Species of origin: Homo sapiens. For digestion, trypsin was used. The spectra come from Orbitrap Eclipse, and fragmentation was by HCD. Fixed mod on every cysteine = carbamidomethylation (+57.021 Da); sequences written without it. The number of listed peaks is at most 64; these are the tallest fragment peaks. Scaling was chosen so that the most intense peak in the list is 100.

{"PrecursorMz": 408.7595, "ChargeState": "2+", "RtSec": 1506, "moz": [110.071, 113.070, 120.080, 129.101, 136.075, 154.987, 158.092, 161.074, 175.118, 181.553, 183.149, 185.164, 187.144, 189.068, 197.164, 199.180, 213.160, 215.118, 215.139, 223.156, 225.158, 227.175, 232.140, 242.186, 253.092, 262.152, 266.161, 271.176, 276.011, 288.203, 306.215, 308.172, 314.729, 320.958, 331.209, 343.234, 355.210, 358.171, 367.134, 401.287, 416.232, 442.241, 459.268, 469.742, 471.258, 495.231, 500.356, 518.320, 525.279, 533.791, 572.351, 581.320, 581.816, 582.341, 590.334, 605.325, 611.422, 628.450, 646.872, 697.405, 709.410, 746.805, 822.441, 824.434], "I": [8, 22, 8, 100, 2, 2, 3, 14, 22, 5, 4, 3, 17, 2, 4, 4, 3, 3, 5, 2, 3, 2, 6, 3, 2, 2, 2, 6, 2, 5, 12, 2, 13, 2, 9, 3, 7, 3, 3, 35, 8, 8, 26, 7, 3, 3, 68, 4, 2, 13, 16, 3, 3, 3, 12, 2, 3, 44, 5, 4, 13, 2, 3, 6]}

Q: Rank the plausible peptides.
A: GMKVLLR (very strong, 99%)

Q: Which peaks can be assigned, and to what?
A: 158.092 -> y1-NH3 | 161.074 -> a2 | 175.118 -> y1 | 189.068 -> b2 | 271.176 -> y2-NH3 | 288.203 -> y2 | 306.215 -> y5-NH3²⁺ | 314.729 -> y5²⁺ | 401.287 -> y3 | 416.232 -> b4 | 500.356 -> y4 | 611.422 -> y5-NH3 | 628.450 -> y5

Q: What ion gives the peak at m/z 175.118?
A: The signal at m/z 175.118 corresponds to y1, namely the last residue (R), charge 1+.